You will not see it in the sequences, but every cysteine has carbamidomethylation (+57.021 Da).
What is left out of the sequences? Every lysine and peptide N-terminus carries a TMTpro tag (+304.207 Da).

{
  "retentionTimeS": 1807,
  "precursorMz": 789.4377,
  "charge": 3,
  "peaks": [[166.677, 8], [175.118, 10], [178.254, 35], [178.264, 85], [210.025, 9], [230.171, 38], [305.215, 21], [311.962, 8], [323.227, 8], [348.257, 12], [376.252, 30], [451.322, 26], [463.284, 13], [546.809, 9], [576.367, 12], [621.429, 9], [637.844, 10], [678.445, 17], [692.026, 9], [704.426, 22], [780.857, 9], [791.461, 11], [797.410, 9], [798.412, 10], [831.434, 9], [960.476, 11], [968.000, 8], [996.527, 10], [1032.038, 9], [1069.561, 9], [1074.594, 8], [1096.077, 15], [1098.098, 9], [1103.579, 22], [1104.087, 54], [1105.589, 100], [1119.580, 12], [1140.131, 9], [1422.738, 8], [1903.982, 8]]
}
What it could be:
1. ASLQSGSRPGQEGEGGLK (confidence 0.90)
PTMs: only the fixed ones; Error: +2.8 ppm; Cleavages seen: 8 of 17; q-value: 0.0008; Measured neutral mass: 2365.291 Da; Residues the ladder does not order: G6-E14, G16-L17
Assignments:
376.25 → b1
451.32 → y1
704.43 → b4
305.22 → tag ion
678.45 → y4
463.28 → b2
576.37 → b3
348.26 → a1
791.46 → b5
621.43 → y3
1903.98 → y16
1074.59 → b8-NH3

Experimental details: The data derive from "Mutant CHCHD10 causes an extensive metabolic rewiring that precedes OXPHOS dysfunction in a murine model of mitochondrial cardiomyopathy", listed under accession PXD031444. Origin (species): Mus musculus. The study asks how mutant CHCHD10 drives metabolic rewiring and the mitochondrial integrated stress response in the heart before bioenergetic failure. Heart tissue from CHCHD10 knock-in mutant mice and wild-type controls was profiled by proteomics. Digestion enzyme: trypsin. The instrument was Orbitrap Fusion Lumos, and the fragmentation method was HCD.